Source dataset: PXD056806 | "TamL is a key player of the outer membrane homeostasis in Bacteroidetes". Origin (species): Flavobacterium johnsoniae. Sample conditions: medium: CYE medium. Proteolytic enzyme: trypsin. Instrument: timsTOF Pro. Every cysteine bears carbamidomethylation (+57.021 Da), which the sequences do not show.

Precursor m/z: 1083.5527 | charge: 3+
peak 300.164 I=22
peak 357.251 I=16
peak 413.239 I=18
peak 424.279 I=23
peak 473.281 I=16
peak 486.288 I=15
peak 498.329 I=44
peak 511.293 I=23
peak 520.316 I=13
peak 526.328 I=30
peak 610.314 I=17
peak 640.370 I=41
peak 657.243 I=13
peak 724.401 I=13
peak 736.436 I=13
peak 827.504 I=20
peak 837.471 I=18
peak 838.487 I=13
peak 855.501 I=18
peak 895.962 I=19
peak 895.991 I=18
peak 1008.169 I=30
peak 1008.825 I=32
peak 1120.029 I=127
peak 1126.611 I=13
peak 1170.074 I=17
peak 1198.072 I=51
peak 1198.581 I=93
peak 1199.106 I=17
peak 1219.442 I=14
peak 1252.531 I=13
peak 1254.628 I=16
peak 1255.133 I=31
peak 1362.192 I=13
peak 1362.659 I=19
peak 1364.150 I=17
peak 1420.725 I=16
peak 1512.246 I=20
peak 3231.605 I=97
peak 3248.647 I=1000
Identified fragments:
357.251 → y3
736.436 → y6
895.962 → y16++
1120.029 → y20++
1198.072 → y22++
1254.628 → y23++
413.239 → b4
526.328 → b5
640.370 → b6
724.401 → b7-NH3
837.471 → b8-NH3
498.329 → a5
3248.647 → p
1198.581 → y22++ iso1
1255.133 → y23++ iso1
Call: LIEGINTLGVDMSDPNSQDDIVVSELHIPK
Reliability: probable, 90%
Chemical formula: C140H230N36O50S
Precursor mass error: +2.5 ppm
Matched intensity: 74%
Precursor neutral mass: 3247.636 Da
Order taken from the database: L1-G4, G9-V10, D11-D14, P15-S24, E25-H27, I28-K30